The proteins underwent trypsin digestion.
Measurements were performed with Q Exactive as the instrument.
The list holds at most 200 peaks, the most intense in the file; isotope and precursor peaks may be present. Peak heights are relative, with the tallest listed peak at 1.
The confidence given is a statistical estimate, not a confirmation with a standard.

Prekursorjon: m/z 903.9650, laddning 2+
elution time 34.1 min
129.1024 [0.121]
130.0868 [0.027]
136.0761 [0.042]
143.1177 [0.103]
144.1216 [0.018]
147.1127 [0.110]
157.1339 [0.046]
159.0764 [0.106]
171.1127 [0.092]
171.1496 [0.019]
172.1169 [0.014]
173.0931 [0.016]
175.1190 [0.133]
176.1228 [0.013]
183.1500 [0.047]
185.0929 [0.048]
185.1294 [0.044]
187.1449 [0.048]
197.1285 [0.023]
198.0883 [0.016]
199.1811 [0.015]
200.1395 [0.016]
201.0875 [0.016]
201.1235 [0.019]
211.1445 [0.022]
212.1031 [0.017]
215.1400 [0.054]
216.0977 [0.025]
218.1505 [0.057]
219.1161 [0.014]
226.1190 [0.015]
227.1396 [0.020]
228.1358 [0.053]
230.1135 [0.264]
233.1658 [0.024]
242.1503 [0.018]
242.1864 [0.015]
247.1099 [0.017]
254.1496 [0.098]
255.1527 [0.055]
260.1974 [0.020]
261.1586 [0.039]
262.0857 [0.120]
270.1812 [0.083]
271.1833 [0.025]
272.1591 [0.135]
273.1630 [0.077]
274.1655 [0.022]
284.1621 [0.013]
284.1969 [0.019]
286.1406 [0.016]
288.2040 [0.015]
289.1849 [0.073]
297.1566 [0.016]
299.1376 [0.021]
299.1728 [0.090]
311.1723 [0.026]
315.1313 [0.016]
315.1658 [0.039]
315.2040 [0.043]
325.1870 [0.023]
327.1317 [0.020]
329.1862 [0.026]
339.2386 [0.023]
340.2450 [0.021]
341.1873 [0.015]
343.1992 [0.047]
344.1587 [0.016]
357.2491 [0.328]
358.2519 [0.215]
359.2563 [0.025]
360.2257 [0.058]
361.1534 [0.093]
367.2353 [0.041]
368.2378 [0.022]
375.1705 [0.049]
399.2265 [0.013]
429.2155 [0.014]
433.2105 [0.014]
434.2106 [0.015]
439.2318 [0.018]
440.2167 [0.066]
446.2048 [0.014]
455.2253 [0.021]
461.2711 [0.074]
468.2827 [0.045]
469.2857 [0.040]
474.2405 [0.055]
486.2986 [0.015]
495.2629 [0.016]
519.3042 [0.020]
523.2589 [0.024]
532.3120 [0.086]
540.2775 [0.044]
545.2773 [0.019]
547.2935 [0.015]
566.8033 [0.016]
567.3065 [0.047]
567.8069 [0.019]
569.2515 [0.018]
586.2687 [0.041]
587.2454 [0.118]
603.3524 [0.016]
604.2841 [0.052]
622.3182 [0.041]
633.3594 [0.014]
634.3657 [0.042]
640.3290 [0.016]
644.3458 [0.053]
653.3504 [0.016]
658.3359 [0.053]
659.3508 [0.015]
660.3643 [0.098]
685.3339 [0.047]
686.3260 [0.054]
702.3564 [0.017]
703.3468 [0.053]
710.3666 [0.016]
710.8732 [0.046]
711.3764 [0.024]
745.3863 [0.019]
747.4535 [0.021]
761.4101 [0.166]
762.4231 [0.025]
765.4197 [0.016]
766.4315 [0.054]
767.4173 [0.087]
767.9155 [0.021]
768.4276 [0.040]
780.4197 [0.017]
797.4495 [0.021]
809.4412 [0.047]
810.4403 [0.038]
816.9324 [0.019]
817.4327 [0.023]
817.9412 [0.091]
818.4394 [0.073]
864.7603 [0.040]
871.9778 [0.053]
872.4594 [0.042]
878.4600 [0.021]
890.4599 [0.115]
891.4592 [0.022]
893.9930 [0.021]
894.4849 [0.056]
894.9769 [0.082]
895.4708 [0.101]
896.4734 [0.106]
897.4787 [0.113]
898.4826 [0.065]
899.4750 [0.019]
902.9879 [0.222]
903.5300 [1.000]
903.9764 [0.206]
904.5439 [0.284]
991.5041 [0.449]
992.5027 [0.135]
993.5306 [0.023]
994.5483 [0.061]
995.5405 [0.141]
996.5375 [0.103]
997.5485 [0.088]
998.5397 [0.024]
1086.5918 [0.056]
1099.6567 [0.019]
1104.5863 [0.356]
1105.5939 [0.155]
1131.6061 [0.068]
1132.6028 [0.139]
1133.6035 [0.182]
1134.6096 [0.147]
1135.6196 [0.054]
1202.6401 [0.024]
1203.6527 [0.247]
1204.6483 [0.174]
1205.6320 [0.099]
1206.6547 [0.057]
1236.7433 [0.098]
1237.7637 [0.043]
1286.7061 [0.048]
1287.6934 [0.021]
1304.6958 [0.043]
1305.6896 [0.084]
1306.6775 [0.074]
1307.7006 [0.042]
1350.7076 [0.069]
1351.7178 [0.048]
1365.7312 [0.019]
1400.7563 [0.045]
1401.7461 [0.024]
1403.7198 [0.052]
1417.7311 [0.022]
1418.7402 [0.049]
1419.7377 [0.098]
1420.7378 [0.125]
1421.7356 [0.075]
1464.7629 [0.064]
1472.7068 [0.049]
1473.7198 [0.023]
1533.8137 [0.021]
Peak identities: 129.1024 y(1)-H2O | 130.0868 y(1)-NH3 | 147.1127 y(1) | 157.1339 internal-AL-CO | 159.0764 b(2) | 173.0931 internal-AT | 185.1294 internal-AL | 187.1449 internal-IT-CO | 197.1285 internal-IT-H2O | 200.1395 y(2)-H2O | 201.1235 y(2)-NH3 | 212.1031 b(3)-H2O | 215.1400 internal-IT | 218.1505 y(2) | 219.1161 internal-M[+15.9949]V-CO | 228.1358 internal-LN | 230.1135 b(3) | 247.1099 internal-M[+15.9949]V | 262.0857 internal-NM[+15.9949] | 272.1591 y(3)-NH3 | 289.1849 y(3) | 299.1728 internal-ALN | 315.1658 internal-AATA | 315.2040 a(4) | 325.1870 b(4)-H2O | 343.1992 b(4) | 360.2257 y(4) | 361.1534 internal-NM[+15.9949]V | 375.1705 internal-LNM[+15.9949] | 439.2318 b(5)-H2O | 440.2167 b(5)-NH3 | 446.2048 internal-ALNM[+15.9949] | 461.2711 y(5) | 474.2405 internal-LNM[+15.9949]V | 532.3120 y(6) | 540.2775 b(6)-CH4SO | 586.2687 b(6)-H2O | 587.2454 b(6)-NH3 | 603.3524 y(7) | 604.2841 b(6) | 660.3643 y(8) | 685.3339 b(7)-H2O | 686.3260 b(7)-NH3 | 703.3468 b(7) | 761.4101 y(9) | 780.4197 y(16)-H2O²⁺ | 872.4594 y(10)-H2O | 890.4599 y(10) | 891.4592 y(10) M+1 | 894.9769 parent-H2O²⁺ | 895.4708 parent-NH3²⁺ | 899.4750 b(9)-H2O | 991.5041 y(11) | 992.5027 y(11) M+1 | 1086.5918 y(12)-H2O | 1104.5863 y(12) | 1105.5939 y(12) M+1 | 1203.6527 y(13) | 1204.6483 y(13) M+1 | 1350.7076 y(14) | 1351.7178 y(14) M+1 | 1464.7629 y(15)
Interpretation: SAALNM[+15.9949]VITETGAATAAAK - very strong, 99%
Chemical formula: C75H131N21O28S
Calculated monoisotopic mass: 1805.9193 Da
Share of listed intensity explained: 39%
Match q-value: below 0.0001
Neutral mass: 1805.915 Da
Residues the ladder does not order: S1-A2